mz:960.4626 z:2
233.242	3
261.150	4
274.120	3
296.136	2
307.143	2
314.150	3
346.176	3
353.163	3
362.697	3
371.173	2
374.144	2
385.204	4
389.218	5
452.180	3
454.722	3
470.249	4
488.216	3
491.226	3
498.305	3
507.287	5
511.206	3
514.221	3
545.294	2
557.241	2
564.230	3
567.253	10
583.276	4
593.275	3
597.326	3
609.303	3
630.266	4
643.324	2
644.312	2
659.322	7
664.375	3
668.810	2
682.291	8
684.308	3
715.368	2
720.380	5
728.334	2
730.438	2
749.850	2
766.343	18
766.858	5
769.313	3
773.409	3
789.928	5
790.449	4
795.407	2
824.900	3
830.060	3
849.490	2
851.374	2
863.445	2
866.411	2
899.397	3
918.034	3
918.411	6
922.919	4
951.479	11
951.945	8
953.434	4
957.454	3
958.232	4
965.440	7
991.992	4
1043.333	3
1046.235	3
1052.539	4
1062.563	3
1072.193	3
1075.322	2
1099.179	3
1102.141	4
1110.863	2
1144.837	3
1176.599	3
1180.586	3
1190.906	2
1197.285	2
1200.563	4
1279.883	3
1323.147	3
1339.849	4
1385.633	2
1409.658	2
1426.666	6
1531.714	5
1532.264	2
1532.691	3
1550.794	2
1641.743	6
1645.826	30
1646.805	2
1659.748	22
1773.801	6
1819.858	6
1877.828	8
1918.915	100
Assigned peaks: 307.143 -> y2, 567.253 -> y4, 682.291 -> y5, 769.313 -> y6, 1531.714 -> y13, 766.343 -> y13++, 1659.748 -> y14, 389.218 -> b3, 720.380 -> b6, 1773.801 -> b15, 1641.743 -> y14-H2O, 951.945 -> precursor-NH3++
Shortlist:
#1 LFQPSFGFNLSDPYC[Carbamidomethyl]K [0.90]
Modified residues: carbamidomethylation on C15
Chemical formula: C90H126N20O25S
Calculated monoisotopic mass: 1918.8924 Da
Error: +9.5 ppm
Backbone bonds with an ion: 8 of 15
Neutral mass: 1918.911 Da
Residues the ladder does not order: L1-F2, P4-F6, G7-L10, P13-Y14

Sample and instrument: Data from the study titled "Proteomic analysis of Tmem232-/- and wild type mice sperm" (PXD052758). Sample: Mus musculus. Sample details: material: sperm from caudal epididymis; time: 8 weeks old; multiplexed genotypes: Tmem232 knockout and wild type. The peptides result from digestion with trypsin. Instrument = timsTOF Pro. Fragment peaks have been charge-reduced to 1+ wherever their charge could be determined.